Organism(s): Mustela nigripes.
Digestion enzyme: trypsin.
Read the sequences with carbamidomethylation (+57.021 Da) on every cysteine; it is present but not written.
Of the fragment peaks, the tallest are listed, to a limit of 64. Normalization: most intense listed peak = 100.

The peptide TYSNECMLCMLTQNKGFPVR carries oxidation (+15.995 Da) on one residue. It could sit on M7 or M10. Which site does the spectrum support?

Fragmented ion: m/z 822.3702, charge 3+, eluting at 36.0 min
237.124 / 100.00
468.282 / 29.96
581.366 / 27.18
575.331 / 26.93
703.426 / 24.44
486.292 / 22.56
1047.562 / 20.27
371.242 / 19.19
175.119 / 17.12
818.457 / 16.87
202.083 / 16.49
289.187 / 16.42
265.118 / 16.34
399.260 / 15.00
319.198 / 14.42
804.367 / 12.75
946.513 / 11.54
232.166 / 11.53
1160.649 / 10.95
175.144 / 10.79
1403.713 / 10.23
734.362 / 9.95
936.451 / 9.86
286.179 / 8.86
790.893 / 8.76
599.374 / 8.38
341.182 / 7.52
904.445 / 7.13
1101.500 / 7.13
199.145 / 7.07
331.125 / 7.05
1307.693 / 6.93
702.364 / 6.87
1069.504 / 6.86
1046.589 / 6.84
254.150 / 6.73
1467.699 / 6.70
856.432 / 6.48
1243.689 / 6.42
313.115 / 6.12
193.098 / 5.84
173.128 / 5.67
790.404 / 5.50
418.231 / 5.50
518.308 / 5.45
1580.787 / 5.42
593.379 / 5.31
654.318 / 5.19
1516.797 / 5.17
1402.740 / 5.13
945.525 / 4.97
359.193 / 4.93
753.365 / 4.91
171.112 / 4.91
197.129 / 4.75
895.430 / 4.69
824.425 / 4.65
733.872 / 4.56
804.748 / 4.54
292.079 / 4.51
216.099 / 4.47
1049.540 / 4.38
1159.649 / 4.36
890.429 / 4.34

ion(s): y12(2+) at 733.872 and y13(2+) at 790.404 | fits: M10 | does not fit: M7. Modification site M10, peptide TYSNECMLCM(ox)LTQNKGFPVR.

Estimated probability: 98%
Marked peaks: 175.119 [y1], 371.242 [y3], 518.308 [y4], 575.331 [y5], 703.426 [y6], 945.525 [y8], 1046.589 [y9], 1159.649 [y10], 733.872 [y12(2+)], 790.404 [y13(2+)], 265.118 [b2], 237.124 [a2], 313.115 [internal-SNE-H2O], 331.125 [internal-SNE]